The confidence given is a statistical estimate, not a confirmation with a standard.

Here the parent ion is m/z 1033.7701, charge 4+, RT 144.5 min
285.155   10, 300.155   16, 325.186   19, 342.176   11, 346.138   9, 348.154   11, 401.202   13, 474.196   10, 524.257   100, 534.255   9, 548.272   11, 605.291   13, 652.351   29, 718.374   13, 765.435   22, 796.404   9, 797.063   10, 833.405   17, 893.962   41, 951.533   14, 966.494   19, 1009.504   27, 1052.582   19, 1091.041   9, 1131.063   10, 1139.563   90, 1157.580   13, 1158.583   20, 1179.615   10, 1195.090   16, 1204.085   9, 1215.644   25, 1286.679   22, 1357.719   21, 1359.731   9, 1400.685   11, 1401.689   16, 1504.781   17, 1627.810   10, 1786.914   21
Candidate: ALDTFGLDPNLWGINVQPYSGSPANFAAYTSVLKPHDR
Confidence: 0.99
Modified residues: none
Monoisotopic mass: 4131.0490 Da
Precursor mass error: +0.5 ppm
Cleavages seen: 22 of 37
Protein match: Serine hydroxymethyltransferase (SHMT2, A0A671VP96)
Organism: Sparus aurata
Observed mass: 4131.051 Da
Stretches of unproven order: A1-D3, P9-L11, W12-G13, I14-N15, V16-Q17, S20-S22, P23-N25, S31-V32, P35-R38
Matched peaks:
524.257: y4
652.351: y5
765.435: y6
951.533: y8
1052.582: y9
1215.644: y10
1286.679: y11
1357.719: y12
1504.781: y13
1786.914: y16
893.962: y16^2
1009.504: y19^2
1091.041: y20^2
1139.563: y21^2
300.155: b3
401.202: b4
548.272: b5
605.291: b6
718.374: b7
833.405: b8
1157.580: b11
1400.685: b13
1627.810: b15
1195.090: y22-17^2
285.155: int GIN
325.186: int PNL
342.176: int NVQ
348.154: int PYS
1401.689: b13 isotope

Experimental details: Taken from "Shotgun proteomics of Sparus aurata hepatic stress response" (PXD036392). The sample analysed here came from Sparus aurata. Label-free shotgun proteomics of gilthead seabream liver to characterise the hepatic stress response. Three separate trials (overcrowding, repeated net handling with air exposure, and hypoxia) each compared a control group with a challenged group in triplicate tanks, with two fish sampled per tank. Sample conditions: material: liver; trial: overcrowding; time: 54 days. Protein cleavage by trypsin. Instrument used: Q Exactive.